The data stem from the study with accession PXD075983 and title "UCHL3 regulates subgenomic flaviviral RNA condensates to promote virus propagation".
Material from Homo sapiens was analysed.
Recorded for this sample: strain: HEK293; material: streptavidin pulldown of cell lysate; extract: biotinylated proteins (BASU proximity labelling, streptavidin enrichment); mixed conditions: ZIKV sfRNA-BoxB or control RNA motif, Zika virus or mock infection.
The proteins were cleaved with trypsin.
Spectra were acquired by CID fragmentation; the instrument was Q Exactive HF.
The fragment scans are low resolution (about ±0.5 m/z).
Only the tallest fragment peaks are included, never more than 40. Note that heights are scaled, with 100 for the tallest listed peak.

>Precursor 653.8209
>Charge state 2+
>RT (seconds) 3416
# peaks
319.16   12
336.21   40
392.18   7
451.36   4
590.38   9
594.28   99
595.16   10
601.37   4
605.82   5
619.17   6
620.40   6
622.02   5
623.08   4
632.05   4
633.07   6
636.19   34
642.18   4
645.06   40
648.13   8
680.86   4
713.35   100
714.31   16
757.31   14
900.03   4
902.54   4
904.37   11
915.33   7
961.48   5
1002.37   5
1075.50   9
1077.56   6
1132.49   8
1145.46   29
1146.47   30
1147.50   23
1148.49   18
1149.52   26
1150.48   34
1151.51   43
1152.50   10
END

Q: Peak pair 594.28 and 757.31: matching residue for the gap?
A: Gap of 163.03 observed, consistent with residue mass 163.06 for tyrosine (Y).

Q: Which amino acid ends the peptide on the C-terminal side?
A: Arginine, R.

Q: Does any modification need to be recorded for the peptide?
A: Yes, list a TMTpro tag on the N-terminus.

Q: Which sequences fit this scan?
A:
1) [TMTpro]-SSDYFGNGR, 0.99

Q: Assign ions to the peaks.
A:
| m/z | ion |
|---|---|
| 713.35 | y6 |
| 915.33 | y8 |
| 392.18 | b1 |
| 594.28 | b3 |
| 757.31 | b4 |
| 904.37 | b5 |
| 961.48 | b6 |
| 1075.50 | b7 |
| 1132.49 | b8 |
| 451.36 | a2 |
| 645.06 | prec-H2O^2 |
| 595.16 | b3 13C |
| 714.31 | y6 13C |

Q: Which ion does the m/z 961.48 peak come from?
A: For m/z 961.48, the assignment is b6: the first 6 residues (SSDYFG), charge 1+.

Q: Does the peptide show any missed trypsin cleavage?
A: Zero.

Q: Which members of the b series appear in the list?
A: b1, b3, b4, b5, b6, b7 and b8.

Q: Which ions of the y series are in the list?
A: y6 and y8.